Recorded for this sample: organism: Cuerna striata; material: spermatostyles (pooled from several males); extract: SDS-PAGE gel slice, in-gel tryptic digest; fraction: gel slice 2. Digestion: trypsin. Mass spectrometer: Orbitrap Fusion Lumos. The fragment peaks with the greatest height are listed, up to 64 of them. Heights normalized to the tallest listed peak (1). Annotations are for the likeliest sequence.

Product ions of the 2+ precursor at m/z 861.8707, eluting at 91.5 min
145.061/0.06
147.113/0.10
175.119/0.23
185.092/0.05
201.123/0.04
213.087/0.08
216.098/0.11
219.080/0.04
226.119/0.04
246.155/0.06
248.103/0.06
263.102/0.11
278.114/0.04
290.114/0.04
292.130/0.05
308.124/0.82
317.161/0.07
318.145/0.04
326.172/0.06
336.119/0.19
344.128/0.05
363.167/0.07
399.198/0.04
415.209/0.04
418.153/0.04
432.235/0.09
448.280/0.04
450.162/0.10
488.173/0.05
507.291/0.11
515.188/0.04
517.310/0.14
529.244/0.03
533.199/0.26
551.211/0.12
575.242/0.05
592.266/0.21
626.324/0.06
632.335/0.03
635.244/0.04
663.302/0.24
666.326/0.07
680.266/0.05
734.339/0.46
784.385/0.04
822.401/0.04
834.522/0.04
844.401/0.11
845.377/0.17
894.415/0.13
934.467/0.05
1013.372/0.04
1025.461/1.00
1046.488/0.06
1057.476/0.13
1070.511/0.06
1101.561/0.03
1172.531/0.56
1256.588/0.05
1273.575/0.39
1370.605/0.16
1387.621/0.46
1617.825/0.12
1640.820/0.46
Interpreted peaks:
y1 +R: 175.119
y2 +A: 246.155
y3 +W: 432.235
y4 +C[+57.0215]: 592.266
y5 +A: 663.302
y6 +A: 734.339
y8 +YQ: 1025.461
y9 +F: 1172.531
y10 +T: 1273.575
y11 +N: 1387.621
b2 +[+57.0215]-DY: 336.119
b3 +N: 450.162
b4 +T: 551.211
y3-NH3: 415.209
y4-NH3: 575.242
y7-NH3: 845.377
y11-NH3: 1370.605
b4-H2O: 533.199
b5-H2O: 680.266
a1: 145.061
a2: 308.124
int(NT): 216.098
int(YN): 278.114
int(YQ): 292.130
int(NTF): 363.167
int(AC[+57.0215]W): 418.153
Possible peptides: {"[+57.0215]-DYNTFYQAAC[+57.0215]WAR": 0.60, "D[+57.0215]YNTFYQAAC[+57.0215]WAR": 0.10}
The site of the modification is ambiguous.
Precursor neutral mass: 1721.727 Da